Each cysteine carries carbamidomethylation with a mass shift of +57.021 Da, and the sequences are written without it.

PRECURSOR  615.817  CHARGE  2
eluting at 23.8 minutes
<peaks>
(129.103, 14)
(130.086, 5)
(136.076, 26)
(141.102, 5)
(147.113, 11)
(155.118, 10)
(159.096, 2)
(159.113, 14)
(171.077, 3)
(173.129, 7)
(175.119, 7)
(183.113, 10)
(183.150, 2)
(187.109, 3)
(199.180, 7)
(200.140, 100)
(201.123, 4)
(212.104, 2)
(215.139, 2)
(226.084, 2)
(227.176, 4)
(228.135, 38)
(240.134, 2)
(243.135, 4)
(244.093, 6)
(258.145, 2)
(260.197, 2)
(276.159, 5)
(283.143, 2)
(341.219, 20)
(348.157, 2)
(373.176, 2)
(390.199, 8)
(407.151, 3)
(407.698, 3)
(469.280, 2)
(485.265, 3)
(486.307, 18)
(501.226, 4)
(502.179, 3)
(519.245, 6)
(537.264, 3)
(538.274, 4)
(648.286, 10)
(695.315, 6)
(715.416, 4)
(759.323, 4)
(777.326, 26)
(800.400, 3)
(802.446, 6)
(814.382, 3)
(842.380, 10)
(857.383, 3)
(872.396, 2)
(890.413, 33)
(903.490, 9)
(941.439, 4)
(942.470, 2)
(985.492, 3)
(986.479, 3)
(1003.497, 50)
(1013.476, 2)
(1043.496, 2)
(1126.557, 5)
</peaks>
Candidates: {"NILLEEENEK": "very high"}
Share of listed intensity explained: 65%
Cleavages seen: 8 of 9
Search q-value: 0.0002
Measured neutral mass: 1229.619 Da
Order not shown by the fragments: N1-I2
Matched peaks:
<peaks>
(129.103, 14) y_1-H2O+
(130.086, 5) y_1-NH3+
(136.076, 26) ?
(141.102, 5) ?
(147.113, 11) y_1+
(155.118, 10) ?
(159.096, 2) ?
(159.113, 14) ?
(171.077, 3) ?
(173.129, 7) ?
(175.119, 7) ?
(183.113, 10) ?
(183.150, 2) ?
(187.109, 3) ?
(199.180, 7) int(IL-CO)
(200.140, 100) a_2+
(201.123, 4) ?
(212.104, 2) ?
(215.139, 2) int(LE-CO)
(226.084, 2) int(EN-H2O)
(227.176, 4) int(IL)
(228.135, 38) b_2+
(240.134, 2) ?
(243.135, 4) int(LE)
(244.093, 6) int(EN)
(258.145, 2) y_2-H2O+
(260.197, 2) ?
(276.159, 5) y_2+
(283.143, 2) ?
(341.219, 20) b_3+
(348.157, 2) ?
(373.176, 2) y_3-NH3+
(390.199, 8) y_3+
(407.151, 3) ?
(407.698, 3) ?
(469.280, 2) ?
(485.265, 3) int(LLEE)
(486.307, 18) ?
(501.226, 4) ?
(502.179, 3) int(EEEN)
(519.245, 6) y_4+
(537.264, 3) ?
(538.274, 4) ?
(648.286, 10) y_5+
(695.315, 6) ?
(715.416, 4) ?
(759.323, 4) y_6-H2O+
(777.326, 26) y_6+
(800.400, 3) ?
(802.446, 6) ?
(814.382, 3) ?
(842.380, 10) ?
(857.383, 3) ?
(872.396, 2) y_7-H2O+
(890.413, 33) y_7+
(903.490, 9) ?
(941.439, 4) ?
(942.470, 2) ?
(985.492, 3) y_8-H2O+
(986.479, 3) y_8-NH3+
(1003.497, 50) y_8+
(1013.476, 2) ?
(1043.496, 2) ?
(1126.557, 5) ?
</peaks>

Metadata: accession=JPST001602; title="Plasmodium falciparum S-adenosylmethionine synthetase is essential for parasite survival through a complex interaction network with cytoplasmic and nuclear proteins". enzyme=trypsin. These are HCD spectra.